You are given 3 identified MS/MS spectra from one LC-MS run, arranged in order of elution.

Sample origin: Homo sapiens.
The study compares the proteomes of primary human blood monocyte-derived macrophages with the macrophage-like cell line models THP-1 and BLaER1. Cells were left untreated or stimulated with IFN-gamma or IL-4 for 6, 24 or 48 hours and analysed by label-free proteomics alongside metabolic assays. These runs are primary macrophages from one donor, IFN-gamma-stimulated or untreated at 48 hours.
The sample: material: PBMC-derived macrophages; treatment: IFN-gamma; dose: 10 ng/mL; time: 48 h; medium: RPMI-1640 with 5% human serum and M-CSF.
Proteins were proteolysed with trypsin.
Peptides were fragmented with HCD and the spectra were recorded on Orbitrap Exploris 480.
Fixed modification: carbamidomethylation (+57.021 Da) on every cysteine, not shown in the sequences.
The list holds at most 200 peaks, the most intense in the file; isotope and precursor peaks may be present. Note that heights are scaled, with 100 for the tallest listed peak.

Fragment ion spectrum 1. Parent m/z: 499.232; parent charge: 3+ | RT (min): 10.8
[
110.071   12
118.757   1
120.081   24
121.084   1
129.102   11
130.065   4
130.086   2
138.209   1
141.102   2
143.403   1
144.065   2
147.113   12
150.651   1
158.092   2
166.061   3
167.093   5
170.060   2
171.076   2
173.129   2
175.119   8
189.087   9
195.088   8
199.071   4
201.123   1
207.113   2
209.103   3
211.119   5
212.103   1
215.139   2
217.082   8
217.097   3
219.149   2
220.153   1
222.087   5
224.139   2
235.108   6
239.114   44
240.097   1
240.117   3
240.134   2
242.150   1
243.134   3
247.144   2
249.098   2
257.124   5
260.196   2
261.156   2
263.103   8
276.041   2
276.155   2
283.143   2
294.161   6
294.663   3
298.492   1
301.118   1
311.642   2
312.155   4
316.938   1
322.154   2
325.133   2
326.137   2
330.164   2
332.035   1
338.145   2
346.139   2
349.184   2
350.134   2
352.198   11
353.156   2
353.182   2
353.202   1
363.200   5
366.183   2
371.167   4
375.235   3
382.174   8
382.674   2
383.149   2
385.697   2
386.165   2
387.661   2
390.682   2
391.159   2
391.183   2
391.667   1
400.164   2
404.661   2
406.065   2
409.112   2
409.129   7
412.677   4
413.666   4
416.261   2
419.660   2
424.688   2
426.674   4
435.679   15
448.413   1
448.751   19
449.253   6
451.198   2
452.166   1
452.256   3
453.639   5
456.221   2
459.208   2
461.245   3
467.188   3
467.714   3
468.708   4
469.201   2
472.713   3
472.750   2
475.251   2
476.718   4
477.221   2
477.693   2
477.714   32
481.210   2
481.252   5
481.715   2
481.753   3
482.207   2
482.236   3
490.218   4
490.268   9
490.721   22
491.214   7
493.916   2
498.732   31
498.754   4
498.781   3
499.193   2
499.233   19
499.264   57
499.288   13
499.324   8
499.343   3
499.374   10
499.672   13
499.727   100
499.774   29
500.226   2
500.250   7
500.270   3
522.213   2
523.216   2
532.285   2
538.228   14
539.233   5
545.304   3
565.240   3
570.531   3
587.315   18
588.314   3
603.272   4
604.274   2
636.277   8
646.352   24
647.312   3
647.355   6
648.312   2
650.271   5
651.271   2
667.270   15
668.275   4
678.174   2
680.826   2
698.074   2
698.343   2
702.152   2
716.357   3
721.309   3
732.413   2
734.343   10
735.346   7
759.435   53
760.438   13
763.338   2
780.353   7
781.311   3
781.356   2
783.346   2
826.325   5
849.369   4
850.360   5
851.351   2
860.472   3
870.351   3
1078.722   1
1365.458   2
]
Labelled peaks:
175.119	y1 +R
375.235	y3 +LS
587.315	y5 +PD
294.161	y5^2
209.103	b2 +AH
338.145	b3 +E
467.188	b4 +E
538.228	b5 +A
667.270	b6 +E
781.311	b7 +N
391.159	b7^2
158.092	y1-NH3
698.343	y6-NH3
349.184	y6-H2O^2
325.133	b6-H2O^2
499.233	precursor^3
110.071	Imm-H
294.663	y5^2+i
539.233	b5+i
588.314	y5+i
668.275	b6+i
Sequence: AHEEAENQPDLSR, near certain, 99%

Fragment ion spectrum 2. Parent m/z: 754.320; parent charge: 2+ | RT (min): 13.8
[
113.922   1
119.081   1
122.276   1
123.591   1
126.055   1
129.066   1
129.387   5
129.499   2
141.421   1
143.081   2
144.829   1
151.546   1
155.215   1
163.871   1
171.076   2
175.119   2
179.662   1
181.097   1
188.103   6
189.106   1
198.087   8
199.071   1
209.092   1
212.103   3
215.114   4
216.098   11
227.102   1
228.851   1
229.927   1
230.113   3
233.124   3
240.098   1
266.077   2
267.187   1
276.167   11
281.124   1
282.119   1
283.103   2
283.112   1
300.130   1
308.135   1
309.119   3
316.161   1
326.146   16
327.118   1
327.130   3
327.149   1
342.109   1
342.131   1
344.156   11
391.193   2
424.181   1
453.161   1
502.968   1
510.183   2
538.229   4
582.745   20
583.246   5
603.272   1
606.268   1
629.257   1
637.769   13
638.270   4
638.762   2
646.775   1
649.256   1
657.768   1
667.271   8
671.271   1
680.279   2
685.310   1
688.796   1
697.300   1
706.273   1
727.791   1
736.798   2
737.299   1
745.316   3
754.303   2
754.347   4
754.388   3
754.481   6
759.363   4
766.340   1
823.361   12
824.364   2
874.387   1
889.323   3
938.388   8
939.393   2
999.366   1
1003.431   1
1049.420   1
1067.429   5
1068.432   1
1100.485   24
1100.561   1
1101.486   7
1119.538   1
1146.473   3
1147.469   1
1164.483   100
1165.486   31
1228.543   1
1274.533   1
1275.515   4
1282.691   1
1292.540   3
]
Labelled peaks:
175.119	y1 +R
276.167	y2 +T
391.193	y3 +D
538.229	y4 +M[Oxidation]
667.271	y5 +E
766.340	y6 +V
823.361	y7 +G
938.388	y8 +D
1067.429	y9 +E
1164.483	y10 +P
582.745	y10^2
1292.540	y11 +Q
646.775	y11^2
697.300	y12^2 +T
216.098	b2 +NT
344.156	b3 +Q
603.272	y5-CH4SO
649.256	y5-H2O
759.363	y7-CH4SO
874.387	y8-CH4SO
1003.431	y9-CH4SO
1049.420	y9-H2O
1100.485	y10-CH4SO
1146.473	y10-H2O
1228.543	y11-CH4SO
1274.533	y11-H2O
1275.515	y11-NH3
637.769	y11-H2O^2
198.087	b2-H2O
199.071	b2-NH3
326.146	b3-H2O
327.130	b3-NH3
424.181	b4-NH3
188.103	a2
316.161	a3
745.316	precursor-H2O^2
209.092	PE-H2O internal
212.103	TQ-H2O internal
227.102	PE internal
230.113	TQ internal
342.131	PED internal
189.106	a2+i
327.149	b3-H2O+i
583.246	y10^2+i
638.270	y11-H2O^2+i
824.364	y7+i
939.393	y8+i
1068.432	y9+i
1101.486	y10-CH4SO+i
1147.469	y10-H2O+i
1165.486	y10+i
Sequence: NTQPEDGVEM[Oxidation]DTR, near certain, 99%

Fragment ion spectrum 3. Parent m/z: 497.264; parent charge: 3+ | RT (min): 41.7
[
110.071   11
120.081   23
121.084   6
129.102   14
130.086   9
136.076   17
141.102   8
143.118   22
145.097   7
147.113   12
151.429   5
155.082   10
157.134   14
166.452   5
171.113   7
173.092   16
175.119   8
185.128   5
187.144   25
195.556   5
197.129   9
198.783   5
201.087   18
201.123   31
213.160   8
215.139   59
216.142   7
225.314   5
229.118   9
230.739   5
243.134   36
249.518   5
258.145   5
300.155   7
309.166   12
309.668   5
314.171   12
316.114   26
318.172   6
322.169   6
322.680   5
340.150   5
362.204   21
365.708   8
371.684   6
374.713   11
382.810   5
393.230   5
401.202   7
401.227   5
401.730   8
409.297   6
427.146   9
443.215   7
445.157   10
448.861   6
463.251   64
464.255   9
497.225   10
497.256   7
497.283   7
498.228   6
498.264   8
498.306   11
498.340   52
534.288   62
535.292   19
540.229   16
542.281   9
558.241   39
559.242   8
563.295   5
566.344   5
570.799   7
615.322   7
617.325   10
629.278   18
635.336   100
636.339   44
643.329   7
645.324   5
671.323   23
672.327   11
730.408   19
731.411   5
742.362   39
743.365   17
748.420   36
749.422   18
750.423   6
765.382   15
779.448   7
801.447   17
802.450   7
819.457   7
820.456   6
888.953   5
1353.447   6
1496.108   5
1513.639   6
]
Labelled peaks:
147.113	y1 +K
362.204	y3 +SQ
463.251	y4 +T
534.288	y5 +A
635.336	y6 +T
318.172	y6^2
748.420	y7 +L
374.713	y7^2
819.457	y8 +A
243.134	b2 +LE
314.171	b3 +A
443.215	b4 +E
558.241	b5 +D
671.323	b6 +I
742.362	b7 +A
129.102	y1-H2O
130.086	y1-NH3
258.145	y2-NH3
173.092	y3-NH3^2
617.325	y6-H2O
309.166	y6-H2O^2
730.408	y7-H2O
365.708	y7-H2O^2
801.447	y8-H2O
401.227	y8-H2O^2
615.322	y12-H2O^2
540.229	b5-H2O
215.139	a2
643.329	a6
157.134	IA-CO internal
185.128	IA internal
201.087	EA internal
201.123	DI-CO internal
229.118	DI internal
300.155	DIA internal
316.114	AED internal
445.157	EAED internal
216.142	a2+i
309.668	y6-H2O^2+i
464.255	y4+i
535.292	y5+i
559.242	b5+i
636.339	y6+i
672.327	b6+i
731.411	y7-H2O+i
743.365	b7+i
749.422	y7+i
750.423	y7+2i
802.450	y8-H2O+i
820.456	y8+i
Sequence: LEAEDIALTATSQK, near certain, 99%